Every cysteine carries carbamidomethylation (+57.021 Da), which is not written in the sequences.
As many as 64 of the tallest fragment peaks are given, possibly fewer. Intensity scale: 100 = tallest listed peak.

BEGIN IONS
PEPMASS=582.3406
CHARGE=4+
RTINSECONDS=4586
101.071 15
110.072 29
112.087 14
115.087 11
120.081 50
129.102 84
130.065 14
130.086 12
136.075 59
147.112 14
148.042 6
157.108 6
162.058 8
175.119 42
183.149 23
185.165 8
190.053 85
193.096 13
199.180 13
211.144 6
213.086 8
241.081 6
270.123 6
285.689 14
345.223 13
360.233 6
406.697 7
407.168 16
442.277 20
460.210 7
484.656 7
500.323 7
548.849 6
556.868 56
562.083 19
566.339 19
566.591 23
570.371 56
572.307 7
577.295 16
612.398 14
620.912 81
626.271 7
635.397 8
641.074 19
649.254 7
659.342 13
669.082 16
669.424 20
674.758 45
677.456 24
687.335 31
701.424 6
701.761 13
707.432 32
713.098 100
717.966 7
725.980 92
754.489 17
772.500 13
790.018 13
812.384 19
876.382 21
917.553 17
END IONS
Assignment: (+42.01)-M(+15.99)DTSRVQPIKLARVTKVLGR
Match confidence: 0.99
Molecular formula: C100H180N32O29S | Calculated mass: 2325.3315 Da | Error: +0.8 ppm | Matched intensity: 54% | Bond coverage: 13 of 19 | Protein: Small ribosomal subunit protein eS28 (RPS28, P62857) | Measured neutral mass: 2325.333 Da | Residues whose order the peaks leave open: S4-R5, A12-R13, V14-V17, L18-G19
Fragment annotation:
- imm(Q), 101.071
- imm(R-NH3), 112.087
- y(1)-H2O, 157.108
- a(1), 162.058
- y(1), 175.119
- PI-CO internal, 183.149
- b(1), 190.053
- PI internal, 211.144
- b(2)-CH4SO, 241.081
- y(3), 345.223
- y(9)++, 500.323
- y(10)++, 556.868
- p-CH4SO++++, 566.339
- p-CH4SO++++ isotope, 566.591
- y(11)-NH3++, 612.398
- y(11)++, 620.912
- y(17)+++, 641.074
- b(5), 649.254
- y(18)+++, 674.758
- y(12)++, 677.456
- y(19)+++, 713.098
- y(13)++, 725.980
- y(7)-H2O, 754.489
- y(7), 772.500
- y(14)++, 790.018
- b(7)-CH4SO, 812.384
- b(7), 876.382

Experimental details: Sample species: Homo sapiens. The sample: material: primary fibroblasts; treatment: untreated control; extract: nuclear protein fraction; method: LC-MS/MS Q Exactive, data-dependent, label-free. Proteolysis: trypsin. The data were collected using HCD fragmentation.